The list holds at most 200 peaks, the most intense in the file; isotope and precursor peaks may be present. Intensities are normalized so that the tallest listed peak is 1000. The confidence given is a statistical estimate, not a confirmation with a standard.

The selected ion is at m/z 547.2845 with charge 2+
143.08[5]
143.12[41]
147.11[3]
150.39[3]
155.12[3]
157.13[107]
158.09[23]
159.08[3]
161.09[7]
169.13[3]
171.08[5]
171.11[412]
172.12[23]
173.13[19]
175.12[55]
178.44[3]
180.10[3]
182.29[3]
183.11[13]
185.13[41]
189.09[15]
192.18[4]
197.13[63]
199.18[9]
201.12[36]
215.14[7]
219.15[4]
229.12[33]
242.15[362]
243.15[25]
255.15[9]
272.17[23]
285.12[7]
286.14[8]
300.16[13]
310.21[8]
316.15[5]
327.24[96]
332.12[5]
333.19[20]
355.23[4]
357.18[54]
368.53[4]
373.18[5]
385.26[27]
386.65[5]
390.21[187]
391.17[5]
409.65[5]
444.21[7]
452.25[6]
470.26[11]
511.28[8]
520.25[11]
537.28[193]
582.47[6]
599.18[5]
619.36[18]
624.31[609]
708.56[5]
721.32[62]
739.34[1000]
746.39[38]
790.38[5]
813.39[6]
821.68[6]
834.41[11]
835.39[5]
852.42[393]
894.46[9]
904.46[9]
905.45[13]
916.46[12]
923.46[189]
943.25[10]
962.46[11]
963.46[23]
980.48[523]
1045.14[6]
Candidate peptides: {"LGALDSFGSAR": "99%"}
Mods: none | Elemental formula: C47H76N14O16 | Precursor mass error: -1.8 ppm | Matched intensity: 92% | Residues whose order the peaks leave open: S9-A10
Ions assigned:
- y7, 739.34
- y6, 624.31
- y10, 980.48
- b2, 171.11
- y8, 852.42
- b3, 242.15
- y5, 537.28
- y9, 923.46
- y4, 390.21
- int AL-CO, 157.13
- a4, 327.24
- y7-H2O, 721.32
- y1, 175.12
- int GALD, 357.18
- a2, 143.12
- int AL, 185.13
- int LD-CO, 201.12
- int LD, 229.12
- b3 isotope, 243.15
- y1-NH3, 158.09
- b2 isotope, 172.12
- y10-NH3, 963.46
- y3, 333.19
- int ALD, 300.16
- y9-H2O, 905.45
- b5, 470.26
- y5-NH3, 520.25
- y8-H2O, 834.41
- y10-H2O, 962.46
- b5-H2O, 452.25
- y8-NH3, 835.39
- y4-NH3, 373.18
- int LDS, 316.15
- b4, 355.23
- int SA, 159.08

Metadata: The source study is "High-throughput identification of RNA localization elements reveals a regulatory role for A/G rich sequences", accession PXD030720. organism=Mus musculus. The sample: material: RNA pull-down eluate from differentiated neuronal cell lysate; extract: desthiobiotinylated RNA affinity purification. The enzyme used for digestion was trypsin. The experiment used Q Exactive HF as its mass spectrometer. The software merged each recognised isotope cluster into one peak at charge 1.